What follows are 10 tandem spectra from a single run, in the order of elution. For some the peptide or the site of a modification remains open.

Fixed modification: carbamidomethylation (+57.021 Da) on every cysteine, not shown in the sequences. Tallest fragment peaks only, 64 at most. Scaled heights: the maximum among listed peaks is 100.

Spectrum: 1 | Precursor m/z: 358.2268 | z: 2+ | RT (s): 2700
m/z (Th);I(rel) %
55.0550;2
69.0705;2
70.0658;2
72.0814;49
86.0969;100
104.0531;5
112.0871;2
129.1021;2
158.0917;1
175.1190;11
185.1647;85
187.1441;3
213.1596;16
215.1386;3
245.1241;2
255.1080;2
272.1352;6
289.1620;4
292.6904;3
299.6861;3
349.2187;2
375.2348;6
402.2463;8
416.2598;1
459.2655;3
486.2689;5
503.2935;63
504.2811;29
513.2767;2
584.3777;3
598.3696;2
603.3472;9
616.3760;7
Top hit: VISIAGR - very weak, 35% or VLSGIAR - very weak, 15% or VLSGLAR - very weak, 15% or another sequence or form - very weak, 35%
Interpreted peaks (top candidate): 72.0814 (V immonium), 86.0969 (L/I immonium), 112.0871 (R-NH3 immonium), 158.0917 (y1-NH3+), 175.1190 (y1+), 185.1647 (a2+), 213.1596 (b2+), 299.6861 (y6-H2O++), 349.2187 (precursor-H2O++), 416.2598 (y4+), 486.2689 (y5-NH3+), 503.2935 (y5+), 598.3696 (y6-H2O+), 616.3760 (y6+)

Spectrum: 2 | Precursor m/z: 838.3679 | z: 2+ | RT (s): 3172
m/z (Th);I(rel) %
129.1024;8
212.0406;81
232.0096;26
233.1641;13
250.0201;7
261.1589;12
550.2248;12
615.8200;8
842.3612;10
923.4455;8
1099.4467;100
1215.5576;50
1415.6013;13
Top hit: FLSTQPCPDCHGTR - weak, 60% or another sequence or form - weak, 40%
Interpreted peaks: 233.1641 (a2+), 261.1589 (b2+), 550.2248 (y9++), 842.3612 (y7+), 1099.4467 (y9+), 1415.6013 (y12+)

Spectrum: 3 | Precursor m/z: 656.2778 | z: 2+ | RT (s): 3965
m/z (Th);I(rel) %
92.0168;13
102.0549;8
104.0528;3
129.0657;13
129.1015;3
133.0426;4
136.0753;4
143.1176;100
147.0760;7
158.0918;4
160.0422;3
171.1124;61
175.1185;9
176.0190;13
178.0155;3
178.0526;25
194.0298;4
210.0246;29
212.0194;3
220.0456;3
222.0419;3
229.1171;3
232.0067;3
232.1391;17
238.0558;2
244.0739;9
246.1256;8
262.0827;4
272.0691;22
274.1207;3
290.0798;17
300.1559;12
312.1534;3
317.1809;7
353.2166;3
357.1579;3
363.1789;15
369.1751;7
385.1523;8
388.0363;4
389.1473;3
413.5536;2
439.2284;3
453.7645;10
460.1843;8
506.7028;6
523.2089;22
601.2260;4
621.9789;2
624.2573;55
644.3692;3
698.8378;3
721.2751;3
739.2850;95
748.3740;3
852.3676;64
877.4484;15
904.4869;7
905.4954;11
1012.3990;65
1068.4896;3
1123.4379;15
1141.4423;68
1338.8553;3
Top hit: AVECLDTCMGR - very strong, 99%
Interpreted peaks: 102.0549 (E immonium), 104.0528 (M immonium), 133.0426 (C(cam) immonium), 143.1176 (a2+), 158.0918 (y1-NH3+), 171.1124 (b2+), 175.1185 (y1+), 229.1171 (int VE), 232.1391 (y2+), 244.0739 (int TC-H2O), 246.1256 (int CL-CO), 262.0827 (int TC), 272.0691 (int EC-H2O), 274.1207 (int CL), 290.0798 (int EC), 300.1559 (b3+), 363.1789 (y3+), 389.1473 (int VEC), 460.1843 (b4+), 506.7028 (y8++), 523.2089 (y4+), 624.2573 (y5+), 721.2751 (y6-H2O+), 739.2850 (y6+), 852.3676 (y7+), 1012.3990 (y8+), 1123.4379 (y9-H2O+), 1141.4423 (y9+)

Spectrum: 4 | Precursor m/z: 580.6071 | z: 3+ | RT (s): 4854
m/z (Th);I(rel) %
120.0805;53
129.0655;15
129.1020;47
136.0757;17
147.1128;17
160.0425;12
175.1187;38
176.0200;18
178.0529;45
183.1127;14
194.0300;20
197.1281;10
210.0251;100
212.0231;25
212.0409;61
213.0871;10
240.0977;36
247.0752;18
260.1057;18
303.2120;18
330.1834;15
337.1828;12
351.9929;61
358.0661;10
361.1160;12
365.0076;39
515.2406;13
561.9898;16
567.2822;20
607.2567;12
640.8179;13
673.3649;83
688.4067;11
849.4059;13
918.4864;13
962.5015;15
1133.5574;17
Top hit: VCEAFPDTFPASDKR - strong, 90%
Interpreted peaks: 120.0805 (F immonium), 175.1187 (y1+), 260.1057 (b2+), 303.2120 (y2+), 337.1828 (y6++), 361.1160 (int CEA), 567.2822 (y10++), 607.2567 (b5+), 640.8179 (y11++), 673.3649 (y6+), 1133.5574 (y10+)

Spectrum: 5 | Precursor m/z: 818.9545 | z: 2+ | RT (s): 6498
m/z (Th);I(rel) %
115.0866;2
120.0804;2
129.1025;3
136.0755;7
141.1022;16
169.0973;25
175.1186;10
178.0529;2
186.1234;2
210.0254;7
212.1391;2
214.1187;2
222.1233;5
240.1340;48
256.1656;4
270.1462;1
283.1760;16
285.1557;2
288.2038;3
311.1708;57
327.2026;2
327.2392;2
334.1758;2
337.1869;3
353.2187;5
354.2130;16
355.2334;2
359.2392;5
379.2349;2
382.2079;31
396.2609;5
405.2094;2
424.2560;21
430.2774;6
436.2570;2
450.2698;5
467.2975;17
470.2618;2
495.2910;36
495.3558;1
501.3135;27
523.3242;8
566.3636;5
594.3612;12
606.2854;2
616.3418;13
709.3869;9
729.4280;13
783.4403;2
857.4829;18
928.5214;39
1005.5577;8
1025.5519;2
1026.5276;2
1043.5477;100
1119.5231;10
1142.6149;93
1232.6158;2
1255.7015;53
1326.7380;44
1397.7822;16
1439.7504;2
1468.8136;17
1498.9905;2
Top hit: APAAALVDAQIDAAALR - very strong, 99%
Interpreted peaks: 141.1022 (a2+), 169.0973 (b2+), 175.1186 (y1+), 212.1391 (a3+), 214.1187 (int AAA), 222.1233 (b3-H2O+), 240.1340 (b3+), 256.1656 (int AAL), 283.1760 (a4+), 288.2038 (y2+), 311.1708 (b4+), 327.2026 (int AAAL), 354.2130 (a5+), 355.2334 (int AALV), 359.2392 (y3+), 382.2079 (b5+), 424.2560 (int PAAAL), 430.2774 (y4+), 467.2975 (a6+), 495.2910 (b6+), 501.3135 (y5+), 523.3242 (int PAAALV), 566.3636 (a7+), 594.3612 (b7+), 616.3418 (y6+), 709.3869 (b8+), 729.4280 (y7+), 783.4403 (y16++), 857.4829 (y8+), 928.5214 (y9+), 1026.5276 (y10-NH3+), 1043.5477 (y10+), 1142.6149 (y11+), 1255.7015 (y12+), 1326.7380 (y13+), 1397.7822 (y14+), 1468.8136 (y15+)

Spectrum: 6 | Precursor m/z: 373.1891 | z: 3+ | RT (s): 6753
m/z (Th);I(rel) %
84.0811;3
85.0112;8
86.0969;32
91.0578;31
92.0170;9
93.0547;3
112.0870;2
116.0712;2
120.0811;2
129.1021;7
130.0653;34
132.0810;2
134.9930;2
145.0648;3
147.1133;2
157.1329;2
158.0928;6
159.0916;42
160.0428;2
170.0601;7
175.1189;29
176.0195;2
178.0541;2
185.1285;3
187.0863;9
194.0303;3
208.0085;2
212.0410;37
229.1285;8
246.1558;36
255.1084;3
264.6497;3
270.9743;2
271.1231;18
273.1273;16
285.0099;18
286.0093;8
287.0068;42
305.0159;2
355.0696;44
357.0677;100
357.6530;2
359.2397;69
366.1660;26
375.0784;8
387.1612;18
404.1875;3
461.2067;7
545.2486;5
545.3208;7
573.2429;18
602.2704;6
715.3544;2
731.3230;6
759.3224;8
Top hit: DRDWWLAR - very strong, 99%
Interpreted peaks: 86.0969 (L/I immonium), 112.0870 (R-NH3 immonium), 158.0928 (y1-NH3+), 159.0916 (W immonium), 175.1189 (y1+), 229.1285 (y2-NH3+), 246.1558 (y2+), 255.1084 (b2-NH3+), 264.6497 (y4-NH3++), 359.2397 (y3+), 387.1612 (b3+), 545.2486 (a4+), 545.3208 (y4+), 573.2429 (b4+), 731.3230 (a5+), 759.3224 (b5+)

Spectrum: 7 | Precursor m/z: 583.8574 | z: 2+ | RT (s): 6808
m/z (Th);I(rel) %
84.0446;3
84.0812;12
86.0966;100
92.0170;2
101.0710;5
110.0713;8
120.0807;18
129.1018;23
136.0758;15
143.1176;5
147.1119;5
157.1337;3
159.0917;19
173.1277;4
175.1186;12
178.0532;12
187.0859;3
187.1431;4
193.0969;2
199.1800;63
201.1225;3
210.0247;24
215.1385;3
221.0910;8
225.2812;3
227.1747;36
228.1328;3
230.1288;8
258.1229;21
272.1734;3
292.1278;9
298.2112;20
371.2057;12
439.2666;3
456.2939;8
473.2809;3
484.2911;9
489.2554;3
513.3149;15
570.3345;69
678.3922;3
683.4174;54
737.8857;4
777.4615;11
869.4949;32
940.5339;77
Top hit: IIAWLGPQLR - very strong, 99%
Interpreted peaks: 84.0446 (Q-NH3 immonium), 86.0966 (L/I immonium), 101.0710 (Q immonium), 159.0917 (W immonium), 175.1186 (y1+), 199.1800 (a2+), 227.1747 (b2+), 230.1288 (int AW-CO), 258.1229 (int AW), 298.2112 (b3+), 371.2057 (int IAW), 456.2939 (a4+), 484.2911 (b4+), 513.3149 (y4+), 570.3345 (y5+), 683.4174 (y6+), 869.4949 (y7+), 940.5339 (y8+)

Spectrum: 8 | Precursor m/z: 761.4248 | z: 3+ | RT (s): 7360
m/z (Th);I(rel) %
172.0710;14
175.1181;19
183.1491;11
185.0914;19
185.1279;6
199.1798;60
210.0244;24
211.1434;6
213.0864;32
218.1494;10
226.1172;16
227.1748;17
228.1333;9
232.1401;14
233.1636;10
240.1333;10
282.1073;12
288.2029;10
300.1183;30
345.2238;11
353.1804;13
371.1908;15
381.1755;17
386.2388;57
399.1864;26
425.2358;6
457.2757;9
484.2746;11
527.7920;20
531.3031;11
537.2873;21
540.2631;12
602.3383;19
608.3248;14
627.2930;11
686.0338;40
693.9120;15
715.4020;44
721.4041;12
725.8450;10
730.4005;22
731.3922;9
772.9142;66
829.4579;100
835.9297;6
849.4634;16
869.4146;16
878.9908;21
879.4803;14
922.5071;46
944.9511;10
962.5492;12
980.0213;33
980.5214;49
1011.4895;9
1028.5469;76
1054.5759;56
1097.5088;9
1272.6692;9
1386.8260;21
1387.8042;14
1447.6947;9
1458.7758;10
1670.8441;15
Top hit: LLPDSVIDGMFRPIVTAAPAAK - strong, 90%
Interpreted peaks: 199.1798 (a2+), 218.1494 (y2+), 227.1748 (b2+), 240.1333 (int AAP), 282.1073 (int PDS-H2O), 300.1183 (int PDS), 386.2388 (y4+), 399.1864 (int PDSV), 457.2757 (y5+), 627.2930 (int PDSVID), 686.0338 (y20+++), 715.4020 (y14++), 772.9142 (y15++), 829.4579 (y16++), 878.9908 (y17++), 922.5071 (y18++), 980.0213 (y19++), 980.5214 (y19++ M+1), 1028.5469 (y20++)
Likely also present: GNLNNDLGVPLTLLQLAPQHR [z=3] - 172.0710 (b2+), 175.1181 (y1+), 537.2873 (y4+), 608.3248 (y5+), 721.4041 (y6+), 849.4634 (y7+), 962.5492 (y8+), 1386.8260 (y12+)

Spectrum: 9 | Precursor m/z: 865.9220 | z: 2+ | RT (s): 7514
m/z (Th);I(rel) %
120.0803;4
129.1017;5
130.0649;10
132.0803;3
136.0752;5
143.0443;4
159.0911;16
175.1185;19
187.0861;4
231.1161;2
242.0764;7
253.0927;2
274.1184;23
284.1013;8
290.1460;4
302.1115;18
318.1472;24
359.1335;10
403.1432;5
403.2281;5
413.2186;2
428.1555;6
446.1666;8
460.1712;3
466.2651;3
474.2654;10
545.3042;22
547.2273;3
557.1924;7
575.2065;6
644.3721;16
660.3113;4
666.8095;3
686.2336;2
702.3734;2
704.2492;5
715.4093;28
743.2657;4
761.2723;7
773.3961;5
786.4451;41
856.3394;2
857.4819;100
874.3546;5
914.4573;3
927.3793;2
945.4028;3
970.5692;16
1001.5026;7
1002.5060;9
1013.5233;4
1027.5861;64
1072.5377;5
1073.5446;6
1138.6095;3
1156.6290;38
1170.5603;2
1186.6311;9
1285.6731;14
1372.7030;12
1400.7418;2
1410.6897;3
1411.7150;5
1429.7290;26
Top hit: DWGSEEGIAAAVAALDR - very strong, 99%
Interpreted peaks: 159.0911 (W immonium), 175.1185 (y1+), 274.1184 (a2+), 284.1013 (b2-H2O+), 290.1460 (y2+), 302.1115 (b2+), 359.1335 (b3+), 403.1432 (int GSEE), 403.2281 (y3+), 428.1555 (b4-H2O+), 446.1666 (b4+), 474.2654 (y4+), 545.3042 (y5+), 557.1924 (b5-H2O+), 575.2065 (b5+), 644.3721 (y6+), 686.2336 (b6-H2O+), 704.2492 (b6+), 715.4093 (y7+), 743.2657 (b7-H2O+), 761.2723 (b7+), 786.4451 (y8+), 856.3394 (b8-H2O+), 857.4819 (y9+), 874.3546 (b8+), 927.3793 (b9-H2O+), 970.5692 (y10+), 1027.5861 (y11+), 1138.6095 (y12-H2O+), 1156.6290 (y12+), 1285.6731 (y13+), 1372.7030 (y14+), 1411.7150 (y15-H2O+), 1429.7290 (y15+)

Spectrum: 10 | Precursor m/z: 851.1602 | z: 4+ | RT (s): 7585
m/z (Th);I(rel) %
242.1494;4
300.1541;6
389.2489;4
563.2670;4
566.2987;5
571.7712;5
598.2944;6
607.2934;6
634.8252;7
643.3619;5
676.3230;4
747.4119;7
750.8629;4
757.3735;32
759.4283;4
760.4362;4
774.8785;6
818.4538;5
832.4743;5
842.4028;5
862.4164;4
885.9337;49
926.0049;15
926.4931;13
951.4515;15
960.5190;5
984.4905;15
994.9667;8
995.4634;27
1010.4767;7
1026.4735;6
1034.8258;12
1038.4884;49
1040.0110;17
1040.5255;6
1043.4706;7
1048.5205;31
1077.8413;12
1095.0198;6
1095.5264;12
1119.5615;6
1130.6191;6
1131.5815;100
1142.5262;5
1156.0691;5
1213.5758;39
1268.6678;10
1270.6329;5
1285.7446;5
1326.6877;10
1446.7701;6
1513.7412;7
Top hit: AVENGADRIDTAISSMAWGTSHPGTESMVAALR - strong, 90%
Interpreted peaks: 242.1494 (int VAA), 300.1541 (b3+), 563.2670 (b11-NH3++), 566.2987 (y11++), 571.7712 (b11++), 598.2944 (b12-H2O++), 607.2934 (b12++), 634.8252 (y12++), 643.3619 (y6-NH3+), 747.4119 (y7+), 750.8629 (b15++), 757.3735 (y15++), 885.9337 (y17++), 951.4515 (y18++), 994.9667 (y19++), 1034.8258 (y30+++), 1038.4884 (y20++), 1077.8413 (y31+++), 1095.0198 (y21++), 1095.5264 (y21++ M+1), 1131.5815 (y11+), 1142.5262 (b11+), 1213.5758 (b12+), 1513.7412 (y15+)

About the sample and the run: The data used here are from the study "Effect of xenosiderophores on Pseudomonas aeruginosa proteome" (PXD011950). Taxonomy: Pseudomonas aeruginosa PAO1. Experimental condition: strain: PAO1; material: cell lysate; medium: iron-starvation medium. Protease: trypsin. Spectrometer: Q Exactive.